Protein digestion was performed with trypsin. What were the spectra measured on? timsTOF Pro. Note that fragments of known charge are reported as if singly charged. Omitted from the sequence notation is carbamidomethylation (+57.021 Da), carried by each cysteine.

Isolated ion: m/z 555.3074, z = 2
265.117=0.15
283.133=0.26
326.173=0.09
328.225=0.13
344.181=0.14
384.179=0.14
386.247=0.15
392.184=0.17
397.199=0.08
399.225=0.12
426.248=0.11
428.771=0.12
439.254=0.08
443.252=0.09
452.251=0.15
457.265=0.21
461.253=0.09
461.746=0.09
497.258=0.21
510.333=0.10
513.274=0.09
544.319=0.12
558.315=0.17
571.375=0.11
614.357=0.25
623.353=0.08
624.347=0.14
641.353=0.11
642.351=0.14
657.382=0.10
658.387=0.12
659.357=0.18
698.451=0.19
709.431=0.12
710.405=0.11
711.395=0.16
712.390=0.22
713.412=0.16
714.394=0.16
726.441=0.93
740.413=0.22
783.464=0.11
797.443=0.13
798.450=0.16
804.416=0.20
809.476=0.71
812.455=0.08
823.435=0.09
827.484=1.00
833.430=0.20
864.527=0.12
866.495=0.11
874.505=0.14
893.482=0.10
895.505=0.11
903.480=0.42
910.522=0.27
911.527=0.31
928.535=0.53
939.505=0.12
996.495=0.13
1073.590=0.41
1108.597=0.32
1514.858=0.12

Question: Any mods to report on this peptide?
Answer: Yes: hydroxyisobutyrylation on K5.

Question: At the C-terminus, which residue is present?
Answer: Y (tyrosine).

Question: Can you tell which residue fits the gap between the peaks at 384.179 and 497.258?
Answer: It works out to 113.079, which fits leucine or isoleucine (L/I) (residue mass 113.084).

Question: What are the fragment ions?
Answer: y2 at 283.133; y3 at 384.179; y4 at 497.258; y5 at 711.395; y7 at 939.505; b4 at 399.225; b6 at 726.441; b7 at 827.484; b8 at 928.535; y2-H2O at 265.117; y7-H2O^2+ at 461.253; y7-NH3^2+ at 461.746; b7-H2O at 809.476; b8-H2O at 910.522; EK(hib)L-H2O internal at 439.254; VEK(hib) internal at 443.252; EK(hib)L internal at 457.265; EK(hib)LT internal at 558.315; b8-H2O M+1 at 911.527

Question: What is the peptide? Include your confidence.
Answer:
- GLVEK(hib)LTTY, 90%

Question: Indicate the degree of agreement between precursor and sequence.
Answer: The calculated m/z is 555.3081, so the error is -1.2 ppm.